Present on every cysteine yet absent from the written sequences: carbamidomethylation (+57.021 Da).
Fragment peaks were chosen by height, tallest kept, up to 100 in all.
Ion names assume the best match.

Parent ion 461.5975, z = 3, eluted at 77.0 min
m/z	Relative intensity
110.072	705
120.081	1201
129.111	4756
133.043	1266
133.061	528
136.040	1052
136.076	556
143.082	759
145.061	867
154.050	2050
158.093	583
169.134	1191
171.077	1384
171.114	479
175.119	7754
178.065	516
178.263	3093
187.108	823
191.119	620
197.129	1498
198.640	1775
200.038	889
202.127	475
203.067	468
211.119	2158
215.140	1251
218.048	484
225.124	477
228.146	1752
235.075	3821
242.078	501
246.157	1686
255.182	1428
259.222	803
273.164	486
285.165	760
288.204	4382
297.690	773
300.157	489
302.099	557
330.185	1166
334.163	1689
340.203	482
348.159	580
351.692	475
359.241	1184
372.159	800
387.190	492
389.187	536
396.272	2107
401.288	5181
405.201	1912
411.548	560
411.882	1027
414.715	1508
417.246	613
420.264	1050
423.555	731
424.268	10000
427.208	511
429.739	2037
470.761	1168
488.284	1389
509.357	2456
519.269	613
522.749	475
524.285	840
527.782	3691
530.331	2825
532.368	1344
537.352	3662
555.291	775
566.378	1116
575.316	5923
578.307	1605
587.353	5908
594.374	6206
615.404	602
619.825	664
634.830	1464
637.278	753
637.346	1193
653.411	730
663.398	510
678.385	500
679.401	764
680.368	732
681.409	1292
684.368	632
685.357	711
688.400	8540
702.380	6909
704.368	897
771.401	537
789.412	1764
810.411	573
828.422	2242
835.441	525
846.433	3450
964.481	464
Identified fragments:
| m/z | ion |
|---|---|
| 175.119 | y1+ +R |
| 288.204 | y2+ +I |
| 401.288 | y3+ +I |
| 530.331 | y4+ +E |
| 587.353 | y5+ +G |
| 702.380 | y6+ +N(+0.98) |
| 351.692 | y6++ |
| 789.412 | y7+ +S |
| 846.433 | y8+ +G |
| 228.146 | b2+ +AR |
| 424.268 | b4+ +PV |
| 537.352 | b5+ +L |
| 594.374 | b6+ +G |
| 297.690 | b6++ |
| 681.409 | b7+ +S |
| 158.093 | y1-NH3+ |
| 684.368 | y6-H2O+ |
| 685.357 | y6-NH3+ |
| 771.401 | y7-H2O+ |
| 828.422 | y8-H2O+ |
| 414.715 | y8-H2O++ |
| 211.119 | b2-NH3+ |
| 663.398 | b7-H2O+ |
| 835.441 | b9-H2O+ |
| 964.481 | b10-H2O+ |
| 396.272 | a4+ |
| 509.357 | a5+ |
| 566.378 | a6+ |
| 653.411 | a7+ |
| 145.061 | int(GS) |
| 169.134 | int(PV-CO) |
| 171.114 | int(LG) |
| 197.129 | int(PV) |
| 203.067 | int(SN(+0.98)) |
| 300.157 | int(GEI) |
| 302.099 | int(N(+0.98)GE) |
Interpretation: ARPVLGSN(+0.98)GEIIR
Chance of being right: 99%
Next best: -
Molecular formula: C59H103N19O19
Calculated monoisotopic mass: 1381.7678 Da
Precursor mass error: +2.1 ppm
Matched intensity: 50%
Cleavages seen: 10 of 12
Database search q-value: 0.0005
Observed mass: 1381.771 Da

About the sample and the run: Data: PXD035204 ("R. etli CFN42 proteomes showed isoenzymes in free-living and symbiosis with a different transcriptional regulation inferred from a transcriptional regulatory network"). The sample material stems from Rhizobium etli CFN 42. Recorded for this sample: strain: CFN42; material: free-living cells; setting: free-living culture; time: 6 h growth; medium: minimal medium with ammonium chloride and succinate. The sample was digested using trypsin. The peptide ions were fragmented by HCD; the mass spectrometer was LTQ.